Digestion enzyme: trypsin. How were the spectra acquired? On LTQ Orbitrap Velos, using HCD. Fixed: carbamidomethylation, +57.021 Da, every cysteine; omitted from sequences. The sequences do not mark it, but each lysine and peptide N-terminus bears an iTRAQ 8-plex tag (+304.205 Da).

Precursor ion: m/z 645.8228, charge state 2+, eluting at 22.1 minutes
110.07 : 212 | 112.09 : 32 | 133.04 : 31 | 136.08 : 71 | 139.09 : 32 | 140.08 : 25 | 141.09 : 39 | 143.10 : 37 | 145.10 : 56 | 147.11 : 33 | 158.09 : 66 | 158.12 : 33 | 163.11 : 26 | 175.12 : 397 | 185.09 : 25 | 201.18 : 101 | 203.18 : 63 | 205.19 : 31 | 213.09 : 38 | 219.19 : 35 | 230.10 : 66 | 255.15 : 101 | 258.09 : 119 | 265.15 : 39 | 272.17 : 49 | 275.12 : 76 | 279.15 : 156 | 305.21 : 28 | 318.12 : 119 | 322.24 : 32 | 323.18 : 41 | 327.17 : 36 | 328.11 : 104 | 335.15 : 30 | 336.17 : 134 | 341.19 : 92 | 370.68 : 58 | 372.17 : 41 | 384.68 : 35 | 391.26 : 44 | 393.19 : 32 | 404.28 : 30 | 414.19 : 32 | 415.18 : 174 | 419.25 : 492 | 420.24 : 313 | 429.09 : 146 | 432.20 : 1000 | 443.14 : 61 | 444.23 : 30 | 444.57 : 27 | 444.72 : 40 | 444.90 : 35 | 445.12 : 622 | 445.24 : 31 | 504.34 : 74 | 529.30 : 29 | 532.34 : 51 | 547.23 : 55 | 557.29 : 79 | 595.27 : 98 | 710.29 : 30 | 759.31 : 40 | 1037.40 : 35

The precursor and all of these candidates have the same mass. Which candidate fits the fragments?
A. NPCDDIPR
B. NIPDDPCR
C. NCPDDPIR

NIPDDPCR, listed as B. b and y ions matched in the spectrum: 3 for A, 7 for B and 2 for C.

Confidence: 99%
Annotated peaks:
175.12 → y1
335.15 → y2
432.20 → y3
547.23 → y4
759.31 → y6
419.25 → b1
532.34 → b2
158.09 → y1-NH3
318.12 → y2-NH3
414.19 → y3-H2O
415.18 → y3-NH3
391.26 → a1
504.34 → a2
185.09 → internal PD-CO
213.09 → internal PD
230.10 → internal PC-CO
258.09 → internal PC
328.11 → internal PDD
112.09 → imm. R-NH3
133.04 → imm. C(cam)
305.21 → whole tag